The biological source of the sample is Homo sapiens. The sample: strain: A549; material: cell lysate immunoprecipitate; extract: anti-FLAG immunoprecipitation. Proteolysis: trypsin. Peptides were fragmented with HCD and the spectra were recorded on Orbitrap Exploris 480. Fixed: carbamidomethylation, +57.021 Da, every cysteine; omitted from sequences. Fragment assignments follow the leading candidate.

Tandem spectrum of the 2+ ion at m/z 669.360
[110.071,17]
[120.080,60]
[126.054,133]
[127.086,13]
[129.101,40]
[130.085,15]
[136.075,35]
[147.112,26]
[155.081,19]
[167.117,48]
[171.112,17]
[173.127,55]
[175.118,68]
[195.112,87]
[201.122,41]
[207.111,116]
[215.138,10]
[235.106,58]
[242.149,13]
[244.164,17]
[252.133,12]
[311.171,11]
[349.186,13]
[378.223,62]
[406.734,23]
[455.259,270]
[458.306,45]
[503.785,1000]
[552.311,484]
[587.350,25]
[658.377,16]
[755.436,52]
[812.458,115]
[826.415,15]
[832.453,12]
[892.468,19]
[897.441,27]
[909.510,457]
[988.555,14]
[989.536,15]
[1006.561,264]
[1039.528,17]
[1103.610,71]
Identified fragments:
y1 175.118
y4 458.306
y5 587.350
y7 755.436
y7++ 378.223
y8 812.458
y8++ 406.734
y9 909.510
y9++ 455.259
y10 1006.561
y10++ 503.785
y11 1103.610
y11++ 552.311
b2 235.106
y10-H2O 988.555
y10-NH3 989.536
a2 207.111
int. PG-CO 127.086
int. PG 155.081
int. PP-CO 167.117
int. GL 171.112
int. PP 195.112
int. PPG 252.133
int. PPPG 349.186
Imm-F 120.080
Candidate: SFPPPGPAEGLLR - near certain
Modified residues: none; Backbone bonds with an ion: 8 of 12; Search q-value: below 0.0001; Source protein: Methylosome subunit pICln (CLNS1A, P54105); Position in protein: 6-18; Measured neutral mass: 1336.705 Da